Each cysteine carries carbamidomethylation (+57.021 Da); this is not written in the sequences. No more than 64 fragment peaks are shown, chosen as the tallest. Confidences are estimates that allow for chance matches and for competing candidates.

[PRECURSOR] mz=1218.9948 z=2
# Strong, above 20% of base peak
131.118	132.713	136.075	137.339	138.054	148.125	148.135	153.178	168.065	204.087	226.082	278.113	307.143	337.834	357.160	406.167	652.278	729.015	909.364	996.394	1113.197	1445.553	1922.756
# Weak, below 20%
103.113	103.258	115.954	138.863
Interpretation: YNQMDDLLADFDSPCVMDCK
Certainty: 90%
Other contenders: none
Mods: only the fixed ones
Calculated mass: 2435.9742 Da
Precursor error: +0.3 ppm
Matched intensity: 34%
Backbone bonds with an ion: 6 of 19
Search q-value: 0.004
Assigned peaks: 307.143 is y2 +CK, 652.278 is y5 +VMD, 909.364 is y7 +PC, 996.394 is y8 +S, 278.113 is b2 +YN, 406.167 is b3 +Q, 357.160 is internal PCV, 136.075 is Imm-Y

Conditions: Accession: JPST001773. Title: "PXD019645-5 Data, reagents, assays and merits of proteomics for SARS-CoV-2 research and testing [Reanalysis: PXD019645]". The digesting enzyme was trypsin. Acquisition instrument: Orbitrap Fusion Lumos.